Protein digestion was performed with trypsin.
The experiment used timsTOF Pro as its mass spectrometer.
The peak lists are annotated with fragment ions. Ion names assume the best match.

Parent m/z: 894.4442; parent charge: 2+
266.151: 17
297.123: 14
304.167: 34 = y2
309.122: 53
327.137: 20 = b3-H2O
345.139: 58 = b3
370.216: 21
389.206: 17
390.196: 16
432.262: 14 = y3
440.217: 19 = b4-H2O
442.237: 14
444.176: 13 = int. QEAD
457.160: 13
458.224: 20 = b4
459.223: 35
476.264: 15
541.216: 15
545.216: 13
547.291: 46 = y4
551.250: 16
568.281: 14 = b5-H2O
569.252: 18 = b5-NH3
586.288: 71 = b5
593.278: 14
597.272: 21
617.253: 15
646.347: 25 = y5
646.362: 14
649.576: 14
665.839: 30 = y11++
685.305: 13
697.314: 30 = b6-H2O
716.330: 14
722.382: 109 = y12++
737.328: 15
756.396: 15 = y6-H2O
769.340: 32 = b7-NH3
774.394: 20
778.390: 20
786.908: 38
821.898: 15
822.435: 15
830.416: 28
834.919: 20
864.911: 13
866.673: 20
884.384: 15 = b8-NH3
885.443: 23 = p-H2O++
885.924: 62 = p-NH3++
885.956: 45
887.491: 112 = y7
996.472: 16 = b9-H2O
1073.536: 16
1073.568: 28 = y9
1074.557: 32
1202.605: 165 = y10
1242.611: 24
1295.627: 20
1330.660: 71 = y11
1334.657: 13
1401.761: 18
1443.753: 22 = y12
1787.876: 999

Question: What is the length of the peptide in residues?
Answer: The peptide is 15 residues long.

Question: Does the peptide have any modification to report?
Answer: No modification to report.

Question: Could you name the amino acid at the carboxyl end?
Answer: Arginine, symbol R.

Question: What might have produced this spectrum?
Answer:
1. ESQLQEADLQVDKER (confident)

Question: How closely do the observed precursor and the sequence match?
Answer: m/z (calc) = 894.4421; error = +2.3 ppm.

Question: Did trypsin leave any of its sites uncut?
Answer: Missed after K13; count 1.

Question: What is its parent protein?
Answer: Oligophrenin-1 (OPHN1, O60890), residues 157 to 171.

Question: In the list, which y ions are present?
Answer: y2, y3, y4, y5, y7, y9, y10, y11 and y12.